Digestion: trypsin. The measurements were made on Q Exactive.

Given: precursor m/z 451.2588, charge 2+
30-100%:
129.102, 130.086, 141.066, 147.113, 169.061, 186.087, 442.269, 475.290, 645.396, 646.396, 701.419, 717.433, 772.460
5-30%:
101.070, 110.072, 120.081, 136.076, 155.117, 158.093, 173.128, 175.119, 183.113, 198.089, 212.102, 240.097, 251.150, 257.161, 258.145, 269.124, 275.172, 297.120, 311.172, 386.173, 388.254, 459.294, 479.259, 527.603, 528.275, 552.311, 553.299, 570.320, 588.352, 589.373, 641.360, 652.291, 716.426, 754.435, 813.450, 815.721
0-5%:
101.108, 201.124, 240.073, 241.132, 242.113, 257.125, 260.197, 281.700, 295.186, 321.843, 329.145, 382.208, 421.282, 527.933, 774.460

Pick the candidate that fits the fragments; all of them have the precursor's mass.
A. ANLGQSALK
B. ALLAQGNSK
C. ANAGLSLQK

Candidate C. Matched b and y ion counts: 4 for A, 1 for B and 8 for C.

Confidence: confident
Ions assigned: 147.113 -> y1 +K, 275.172 -> y2 +Q, 388.254 -> y3 +L, 475.290 -> y4 +S, 645.396 -> y6 +GL, 716.426 -> y7 +A, 186.087 -> b2 +AN, 257.125 -> b3 +A, 129.102 -> y1-H2O, 130.086 -> y1-NH3, 257.161 -> y2-H2O, 258.145 -> y2-NH3, 813.450 -> y8-NH3, 169.061 -> b2-NH3, 240.097 -> b3-NH3, 297.120 -> b4-NH3, 158.093 -> a2, 101.070 -> imm. Q, 101.108 -> imm. K
Probable co-eluting peptide: KALEQALK [z=2] - 260.197 -> y2, 442.269 -> b4, 459.294 -> y4, 641.360 -> b6, 701.419 -> y6, 772.460 -> y7